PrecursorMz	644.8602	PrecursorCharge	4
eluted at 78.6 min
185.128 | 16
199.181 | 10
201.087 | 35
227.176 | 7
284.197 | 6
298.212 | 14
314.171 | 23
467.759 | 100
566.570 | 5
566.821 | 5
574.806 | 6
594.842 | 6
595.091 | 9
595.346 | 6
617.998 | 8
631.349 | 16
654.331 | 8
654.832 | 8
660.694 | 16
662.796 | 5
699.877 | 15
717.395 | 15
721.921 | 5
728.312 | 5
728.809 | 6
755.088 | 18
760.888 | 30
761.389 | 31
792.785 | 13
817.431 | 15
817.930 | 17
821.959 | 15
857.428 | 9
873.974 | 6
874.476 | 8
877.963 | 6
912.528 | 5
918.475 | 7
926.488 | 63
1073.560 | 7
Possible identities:
1) AELLGIKPENIHIVDVREEFVR	high
Modified residues: none; Monoisotopic mass: 2575.4122 Da; Error: -0.2 ppm; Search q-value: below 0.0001; Protein: Argininosuccinate synthase (argG, A1AZB7); Organism: Paracoccus denitrificans; Order taken from the database: A1-E2, G5-I6, E9-I11, V14-D15, V16-R22
Marked peaks: 199.181 int. LL-CO, 201.087 b2, 227.176 int. LL, 284.197 int. LLG, 314.171 b3, 467.759 y7++, 566.570 y19++++, 566.821 y19++++ isotope, 574.806 y9++, 594.842 y20++++, 595.091 y20++++ isotope, 595.346 y20++++ 2nd isotope, 617.998 y15+++, 631.349 y10++, 660.694 y16+++, 699.877 y11++, 717.395 y18+++, 755.088 y19+++, 792.785 y20+++, 817.431 y6-H2O, 821.959 b15++, 877.963 y14++, 926.488 y15++

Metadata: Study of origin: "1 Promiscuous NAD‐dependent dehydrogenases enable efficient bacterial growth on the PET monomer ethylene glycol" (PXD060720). The sample was sourced from Paracoccus denitrificans SD1. Recorded for this sample: material: cells. The peptides come from proteins digested with trypsin. Measured on Orbitrap Exploris 480 (HCD).